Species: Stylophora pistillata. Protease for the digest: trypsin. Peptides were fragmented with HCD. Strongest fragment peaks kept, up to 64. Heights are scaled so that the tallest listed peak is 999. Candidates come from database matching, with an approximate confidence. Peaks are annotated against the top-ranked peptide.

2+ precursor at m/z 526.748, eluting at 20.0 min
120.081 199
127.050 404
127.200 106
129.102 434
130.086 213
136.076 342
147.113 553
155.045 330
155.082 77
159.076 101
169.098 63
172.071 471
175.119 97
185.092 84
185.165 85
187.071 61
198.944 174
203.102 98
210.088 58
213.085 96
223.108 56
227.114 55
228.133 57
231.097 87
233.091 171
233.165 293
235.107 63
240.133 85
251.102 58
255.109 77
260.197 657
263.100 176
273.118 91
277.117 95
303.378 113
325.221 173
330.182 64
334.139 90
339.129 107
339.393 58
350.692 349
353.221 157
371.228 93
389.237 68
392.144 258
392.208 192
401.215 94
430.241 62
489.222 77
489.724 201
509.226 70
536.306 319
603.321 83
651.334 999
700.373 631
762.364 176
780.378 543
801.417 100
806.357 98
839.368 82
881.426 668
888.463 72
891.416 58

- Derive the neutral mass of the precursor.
  1051.481 Da; that is (m/z − 1.00728) times 2.

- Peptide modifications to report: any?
  No, none to report.

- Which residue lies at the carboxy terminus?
  That is lysine (K).

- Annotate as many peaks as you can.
  y_1 147.113, y_2 260.197, y_3 389.237, y_4 536.306, y_5 651.334, y_6 780.378, y_7 881.426, b_2 172.071, b_3 273.118, y_1-H2O 129.102, y_1-NH3 130.086, y_3-H2O 371.228, y_6-H2O 762.364, y_8-NH3++ 489.724, b_2-NH3 155.045, b_3-H2O 255.109, TE-CO internal 203.102, TE-H2O internal 213.085, TE internal 231.097, DF-CO internal 235.107, DF internal 263.100, FE internal 277.117, EDF internal 392.144, imm(F) 120.081

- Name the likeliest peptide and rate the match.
  GNTEDFELK - firm, 99%

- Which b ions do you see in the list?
  b2 and b3.